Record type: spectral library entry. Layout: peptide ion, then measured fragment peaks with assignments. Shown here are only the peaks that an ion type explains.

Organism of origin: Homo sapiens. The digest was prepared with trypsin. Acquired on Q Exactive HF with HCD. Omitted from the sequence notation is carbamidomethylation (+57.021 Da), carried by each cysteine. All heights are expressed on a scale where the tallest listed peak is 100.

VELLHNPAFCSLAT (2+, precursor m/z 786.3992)
m/z 110.071 intensidad 47 imm(H)
m/z 120.065 intensidad 15 y1+
m/z 120.081 intensidad 100 imm(F)
m/z 133.043 intensidad 41 imm(C(cam))
m/z 173.092 intensidad 51 y2-H2O+
m/z 191.103 intensidad 26 y2+
m/z 201.123 intensidad 38 a2+
m/z 229.118 intensidad 40 b2+
m/z 254.150 intensidad 19 internal SLA-H2O
m/z 272.161 intensidad 21 internal SLA
m/z 343.143 intensidad 18 internal CSL-H2O
m/z 361.153 intensidad 16 internal CSL
m/z 437.745 intensidad 38 b8++
m/z 511.277 intensidad 22 b9++
m/z 564.348 intensidad 16 a5+
m/z 592.347 intensidad 33 b5+
m/z 706.387 intensidad 87 b6+
m/z 874.478 intensidad 85 b8+
m/z 993.553 intensidad 16 a9+
m/z 1021.550 intensidad 49 b9+
m/z 1250.595 intensidad 57 b11-H2O+
m/z 1268.625 intensidad 29 b11+
Estimated confidence: confident

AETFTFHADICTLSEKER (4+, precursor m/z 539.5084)
m/z 173.092 intensidad 76 a2+
m/z 173.128 intensidad 11 internal LS-CO
m/z 175.119 intensidad 23 y1+
m/z 201.088 intensidad 38 b2+
m/z 201.123 intensidad 11 internal LS
m/z 209.102 intensidad 11 internal HA
m/z 221.129 intensidad 58 internal TF-CO
m/z 249.124 intensidad 20 internal TF
m/z 285.134 intensidad 7 internal FH
m/z 304.161 intensidad 11 y2+
m/z 324.132 intensidad 12 internal HAD
m/z 324.671 intensidad 10 y5++
m/z 432.254 intensidad 20 y3+
m/z 486.905 intensidad 4 y12+++
m/z 487.242 intensidad 6 y12+++ 13C
m/z 511.749 intensidad 6 y8++
m/z 535.928 intensidad 6 y13+++
m/z 561.301 intensidad 20 y4+
m/z 569.610 intensidad 4 y14+++
m/z 630.321 intensidad 4 y5-H2O+
m/z 631.301 intensidad 4 y5-NH3+
m/z 648.331 intensidad 100 y5+
m/z 661.318 intensidad 11 y11++
m/z 661.825 intensidad 12 y11++ 13C
m/z 729.852 intensidad 28 y12++
m/z 761.417 intensidad 37 y6+
m/z 803.392 intensidad 6 y13++
m/z 853.915 intensidad 5 y14++
m/z 862.463 intensidad 42 y7+
m/z 1022.499 intensidad 32 y8+
m/z 1135.580 intensidad 5 y9+
m/z 1250.617 intensidad 19 y10+
m/z 1321.644 intensidad 16 y11+
Estimated confidence: confident